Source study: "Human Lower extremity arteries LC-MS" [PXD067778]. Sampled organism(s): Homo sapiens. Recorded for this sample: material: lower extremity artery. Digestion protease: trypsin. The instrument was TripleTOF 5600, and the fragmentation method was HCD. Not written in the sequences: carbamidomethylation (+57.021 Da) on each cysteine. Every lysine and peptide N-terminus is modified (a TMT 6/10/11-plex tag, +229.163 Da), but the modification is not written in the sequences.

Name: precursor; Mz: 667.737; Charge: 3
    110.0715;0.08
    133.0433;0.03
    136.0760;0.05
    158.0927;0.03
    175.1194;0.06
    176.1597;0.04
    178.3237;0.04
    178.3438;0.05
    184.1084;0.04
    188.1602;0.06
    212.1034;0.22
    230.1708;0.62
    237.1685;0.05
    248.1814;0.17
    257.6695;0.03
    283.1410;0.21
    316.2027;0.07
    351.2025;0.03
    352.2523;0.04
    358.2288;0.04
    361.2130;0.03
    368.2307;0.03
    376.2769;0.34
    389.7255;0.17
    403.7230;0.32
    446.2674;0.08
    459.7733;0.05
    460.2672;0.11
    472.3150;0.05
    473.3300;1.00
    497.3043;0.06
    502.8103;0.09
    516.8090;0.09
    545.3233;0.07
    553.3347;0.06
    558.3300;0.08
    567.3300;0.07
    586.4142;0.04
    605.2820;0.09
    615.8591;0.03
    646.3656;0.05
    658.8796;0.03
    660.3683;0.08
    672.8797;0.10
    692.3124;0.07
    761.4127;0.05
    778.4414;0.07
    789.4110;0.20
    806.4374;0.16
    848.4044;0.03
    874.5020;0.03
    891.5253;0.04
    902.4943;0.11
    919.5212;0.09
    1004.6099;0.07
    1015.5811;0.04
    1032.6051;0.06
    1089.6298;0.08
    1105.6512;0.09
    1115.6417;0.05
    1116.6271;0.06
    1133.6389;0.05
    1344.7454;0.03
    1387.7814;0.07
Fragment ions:
- 376.2769: y1
- 473.3300: y2
- 237.1685: y2++
- 586.4142: y3
- 358.2288: b1
- 257.6695: b2++
- 806.4374: b4
- 403.7230: b4++
- 919.5212: b5
- 460.2672: b5++
- 1032.6051: b6
- 516.8090: b6++
- 567.3300: b7++
- 615.8591: b8++
- 1344.7454: b9
- 672.8797: b9++
- 497.3043: b2-NH3
- 660.3683: b3-NH3
- 789.4110: b4-NH3
- 902.4943: b5-NH3
- 1015.5811: b6-NH3
- 1115.6417: b7-H2O
- 1116.6271: b7-NH3
- 558.3300: b7-H2O++
- 778.4414: a4
- 891.5253: a5
- 1004.6099: a6
- 184.1084: int(PN-CO)
- 212.1034: int(PN)
- 283.1410: int(PNA)
- 136.0760: imm(Y)
- 230.1708: cleaved tag
Peptide call: QRYEILTPNAIPK
Reliability: 99%
Modified residues: only the fixed ones | Elemental formula: C86[13C]8H155N21[15N]2O24 | Calculated monoisotopic mass: 2000.1824 Da | Matched intensity: 70% | Bond coverage: 11 of 12 | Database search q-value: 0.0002